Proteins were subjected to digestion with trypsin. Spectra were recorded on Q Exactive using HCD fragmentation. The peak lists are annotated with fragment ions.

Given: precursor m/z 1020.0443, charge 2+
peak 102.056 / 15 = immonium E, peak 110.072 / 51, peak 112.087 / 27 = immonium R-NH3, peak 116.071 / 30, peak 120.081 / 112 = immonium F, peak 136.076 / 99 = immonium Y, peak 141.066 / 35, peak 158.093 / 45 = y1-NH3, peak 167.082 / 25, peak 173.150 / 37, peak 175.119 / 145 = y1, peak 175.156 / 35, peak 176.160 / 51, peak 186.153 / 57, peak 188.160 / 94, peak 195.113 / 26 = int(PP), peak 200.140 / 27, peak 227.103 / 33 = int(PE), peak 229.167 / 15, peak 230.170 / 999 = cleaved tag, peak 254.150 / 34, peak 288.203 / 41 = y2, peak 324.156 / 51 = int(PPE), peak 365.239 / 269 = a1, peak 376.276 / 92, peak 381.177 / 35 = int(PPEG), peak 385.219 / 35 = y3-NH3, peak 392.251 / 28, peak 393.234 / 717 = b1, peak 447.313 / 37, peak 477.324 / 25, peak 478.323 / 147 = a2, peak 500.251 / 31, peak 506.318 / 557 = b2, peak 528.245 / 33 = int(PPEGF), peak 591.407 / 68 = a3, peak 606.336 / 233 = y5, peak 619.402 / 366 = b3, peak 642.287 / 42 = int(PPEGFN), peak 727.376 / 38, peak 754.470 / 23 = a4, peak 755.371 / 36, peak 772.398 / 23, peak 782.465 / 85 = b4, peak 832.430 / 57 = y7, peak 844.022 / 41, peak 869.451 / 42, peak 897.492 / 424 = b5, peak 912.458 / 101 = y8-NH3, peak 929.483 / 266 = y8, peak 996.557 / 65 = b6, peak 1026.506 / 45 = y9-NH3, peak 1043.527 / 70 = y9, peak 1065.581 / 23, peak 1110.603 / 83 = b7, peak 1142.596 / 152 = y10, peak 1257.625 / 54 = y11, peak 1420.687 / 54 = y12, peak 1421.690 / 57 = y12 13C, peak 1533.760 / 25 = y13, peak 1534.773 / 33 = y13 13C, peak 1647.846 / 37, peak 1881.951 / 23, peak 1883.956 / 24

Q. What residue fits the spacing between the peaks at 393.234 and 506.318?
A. Between the peaks lies a gap of 113.084, matching leucine or isoleucine (L/I), for which the residue mass is 113.084.

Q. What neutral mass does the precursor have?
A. Multiplying (m/z − 1.00728) by 2 gives a neutral mass of 2038.074 Da.

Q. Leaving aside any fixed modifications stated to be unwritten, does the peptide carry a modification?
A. Yes. Reportable: a TMT 6/10/11-plex tag on the N-terminus.

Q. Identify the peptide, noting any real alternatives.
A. {"(tmt)-YLLYDVNPPEGFNLR": "very high, 99%"}

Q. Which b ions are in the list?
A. b1, b2, b3, b4, b5, b6 and b7.